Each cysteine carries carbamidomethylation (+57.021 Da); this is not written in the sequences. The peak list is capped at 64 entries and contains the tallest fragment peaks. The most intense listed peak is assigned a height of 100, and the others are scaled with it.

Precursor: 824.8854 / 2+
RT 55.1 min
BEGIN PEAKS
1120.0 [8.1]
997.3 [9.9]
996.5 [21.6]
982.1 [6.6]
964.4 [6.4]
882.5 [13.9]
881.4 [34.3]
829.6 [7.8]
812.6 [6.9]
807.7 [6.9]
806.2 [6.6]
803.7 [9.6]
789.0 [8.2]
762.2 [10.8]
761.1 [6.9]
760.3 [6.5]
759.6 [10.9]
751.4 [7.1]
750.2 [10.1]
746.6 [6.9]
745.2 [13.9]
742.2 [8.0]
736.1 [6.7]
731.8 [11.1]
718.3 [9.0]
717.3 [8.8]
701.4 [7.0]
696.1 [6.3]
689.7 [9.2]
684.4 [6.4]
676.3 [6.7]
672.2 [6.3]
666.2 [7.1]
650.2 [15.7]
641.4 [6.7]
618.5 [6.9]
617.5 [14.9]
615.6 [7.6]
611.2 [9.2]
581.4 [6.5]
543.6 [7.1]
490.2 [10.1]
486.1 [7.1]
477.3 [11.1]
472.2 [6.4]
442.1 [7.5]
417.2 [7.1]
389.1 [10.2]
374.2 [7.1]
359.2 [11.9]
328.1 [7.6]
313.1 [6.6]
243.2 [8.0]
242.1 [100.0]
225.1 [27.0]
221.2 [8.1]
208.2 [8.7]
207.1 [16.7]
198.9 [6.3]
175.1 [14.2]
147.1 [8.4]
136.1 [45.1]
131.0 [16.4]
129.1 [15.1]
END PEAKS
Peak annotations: 136.1 -> Imm-Y, 175.1 -> y1, 225.1 -> b2-NH3, 242.1 -> b2, 374.2 -> y3, 389.1 -> b3, 472.2 -> b4-H2O, 486.1 -> y4-NH3, 490.2 -> b4, 718.3 -> y6, 750.2 -> b6-H2O, 881.4 -> y7, 882.5 -> y7 isotope, 996.5 -> y8
ID: IQFTYDYTNEQAR
Confidence: almost certain
PTMs: none; Molecular formula: C73H105N19O25; Calculated mass: 1647.7529 Da; Intensity explained: 42%; Backbone bonds with an ion: 8 of 12; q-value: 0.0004; Measured neutral mass: 1647.756 Da

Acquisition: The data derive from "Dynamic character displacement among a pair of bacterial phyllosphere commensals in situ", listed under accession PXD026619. Organisms in this study: Rhizobium sp. Leaf68 and Sphingomonas sp. Leaf257. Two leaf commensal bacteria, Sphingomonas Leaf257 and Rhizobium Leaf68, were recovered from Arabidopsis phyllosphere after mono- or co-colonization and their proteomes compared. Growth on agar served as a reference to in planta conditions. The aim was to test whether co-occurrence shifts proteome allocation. Proteins were digested with trypsin. Measured on Orbitrap Fusion (HCD). MS2 resolution: low (0.5 m/z tolerance).